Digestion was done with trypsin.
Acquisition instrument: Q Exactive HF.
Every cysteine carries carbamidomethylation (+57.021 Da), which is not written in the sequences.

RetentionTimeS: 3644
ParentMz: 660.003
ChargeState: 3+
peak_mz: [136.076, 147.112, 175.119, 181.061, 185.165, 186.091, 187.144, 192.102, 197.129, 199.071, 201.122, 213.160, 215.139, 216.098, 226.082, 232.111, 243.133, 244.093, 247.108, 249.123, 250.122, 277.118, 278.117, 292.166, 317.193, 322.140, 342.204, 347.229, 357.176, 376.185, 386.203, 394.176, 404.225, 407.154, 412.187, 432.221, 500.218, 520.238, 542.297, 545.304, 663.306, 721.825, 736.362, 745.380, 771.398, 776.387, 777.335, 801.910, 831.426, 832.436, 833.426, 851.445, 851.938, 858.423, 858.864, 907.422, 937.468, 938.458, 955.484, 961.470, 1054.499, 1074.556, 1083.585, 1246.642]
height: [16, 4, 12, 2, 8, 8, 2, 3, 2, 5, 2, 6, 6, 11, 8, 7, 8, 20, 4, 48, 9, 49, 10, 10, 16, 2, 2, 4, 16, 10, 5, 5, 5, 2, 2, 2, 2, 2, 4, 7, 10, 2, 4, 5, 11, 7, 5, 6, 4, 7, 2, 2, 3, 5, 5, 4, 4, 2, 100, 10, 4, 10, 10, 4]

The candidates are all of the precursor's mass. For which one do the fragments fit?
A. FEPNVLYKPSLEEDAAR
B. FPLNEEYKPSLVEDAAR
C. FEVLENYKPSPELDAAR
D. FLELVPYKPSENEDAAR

C, FEVLENYKPSPELDAAR. How many b and y ions match? 5 for A, 3 for B, 14 for C and 3 for D.

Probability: 99%
Assignments: 955.48 = y9, 277.12 = b2, 249.12 = a2, 244.09 = EN internal, 357.18 = LEN internal, 136.08 = immonium Y, 317.19 = y3, 175.12 = y1, 216.10 = EN-28 internal, 771.40 = y7, 292.17 = YK internal, 1083.59 = y10, 376.19 = b3, 243.13 = LE internal, 185.17 = VL-28 internal, 226.08 = EN-18 internal, 545.30 = y5, 215.14 = LE-28 internal, 213.16 = VL internal, 801.91 = y14^2, 386.20 = y7^2, 937.47 = y9-18, 736.36 = y13-18^2, 542.30 = y10^2, 1246.64 = y11, 520.24 = LENY internal, 407.15 = ENY internal, 938.46 = y9-17, 432.22 = y4, 851.45 = y15^2, 342.20 = EVL internal